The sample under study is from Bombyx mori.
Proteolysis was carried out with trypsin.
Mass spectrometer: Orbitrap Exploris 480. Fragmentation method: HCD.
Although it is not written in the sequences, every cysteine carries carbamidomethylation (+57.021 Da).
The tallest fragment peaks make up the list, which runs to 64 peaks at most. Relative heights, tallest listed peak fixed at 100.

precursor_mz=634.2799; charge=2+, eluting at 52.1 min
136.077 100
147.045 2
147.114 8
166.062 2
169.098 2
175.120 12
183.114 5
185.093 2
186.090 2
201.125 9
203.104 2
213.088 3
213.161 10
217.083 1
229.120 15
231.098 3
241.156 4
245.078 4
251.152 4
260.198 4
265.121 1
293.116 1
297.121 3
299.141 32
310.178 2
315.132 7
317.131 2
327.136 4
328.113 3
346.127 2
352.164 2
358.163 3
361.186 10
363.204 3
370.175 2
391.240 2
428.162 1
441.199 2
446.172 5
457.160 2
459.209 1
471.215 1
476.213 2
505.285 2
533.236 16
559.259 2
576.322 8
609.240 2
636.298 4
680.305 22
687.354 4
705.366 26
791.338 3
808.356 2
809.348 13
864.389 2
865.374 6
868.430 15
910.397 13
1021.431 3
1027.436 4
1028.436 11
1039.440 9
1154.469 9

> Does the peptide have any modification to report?
Modifications to report: none.

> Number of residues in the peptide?
It contains 11 residues.

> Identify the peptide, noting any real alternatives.
LDETEFGDADR
Match confidence: confident, 99%

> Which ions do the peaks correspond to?
175.120 = y1, 201.125 = a2, 229.120 = b2, 346.127 = internal-DET, 358.163 = b3, 361.186 = y3, 441.199 = b4-H2O, 459.209 = b4, 476.213 = y4, 533.236 = y5, 680.305 = y6, 791.338 = y7-H2O, 809.348 = y7, 910.397 = y8, 1021.431 = y9-H2O, 1039.440 = y9, 1154.469 = y10